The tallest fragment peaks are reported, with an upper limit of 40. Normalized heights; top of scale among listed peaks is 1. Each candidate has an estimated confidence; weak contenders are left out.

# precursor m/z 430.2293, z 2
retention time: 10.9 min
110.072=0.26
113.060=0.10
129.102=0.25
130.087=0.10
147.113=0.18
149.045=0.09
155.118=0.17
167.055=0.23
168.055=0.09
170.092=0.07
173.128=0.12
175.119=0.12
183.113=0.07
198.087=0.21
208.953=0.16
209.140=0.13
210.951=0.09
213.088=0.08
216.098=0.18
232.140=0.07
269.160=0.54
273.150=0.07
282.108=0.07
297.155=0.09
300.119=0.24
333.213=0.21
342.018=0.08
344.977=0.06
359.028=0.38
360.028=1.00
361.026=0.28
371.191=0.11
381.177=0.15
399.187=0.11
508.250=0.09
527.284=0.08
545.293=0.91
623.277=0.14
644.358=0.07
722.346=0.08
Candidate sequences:
  GGTVPDSVK (firm, 99%)
Modified residues: none
Mass error: -0.8 ppm
Matched intensity: 37%
Backbone bonds with an ion: 4 of 8
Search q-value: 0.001
Measured neutral mass: 858.444 Da
Residues the ladder does not order: G1-T3, P5-D6, S7-V8
Peak annotations: y5 = 545.293, y1-H2O = 129.102, internal PDS = 300.119, b3-H2O = 198.087, y3 = 333.213, b3 = 216.098, y1 = 147.113, internal VPDS = 399.187, y1-NH3 = 130.087, b4-H2O = 297.155, y5-H2O = 527.284, y5^2 = 273.150, internal PDS-H2O = 282.108, y6 = 644.358

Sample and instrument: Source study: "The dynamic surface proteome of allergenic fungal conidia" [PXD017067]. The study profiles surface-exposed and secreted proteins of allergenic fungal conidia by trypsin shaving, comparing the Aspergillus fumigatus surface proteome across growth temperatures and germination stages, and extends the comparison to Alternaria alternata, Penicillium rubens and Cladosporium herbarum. Proteolysis was carried out with trypsin. The data come from Q Exactive.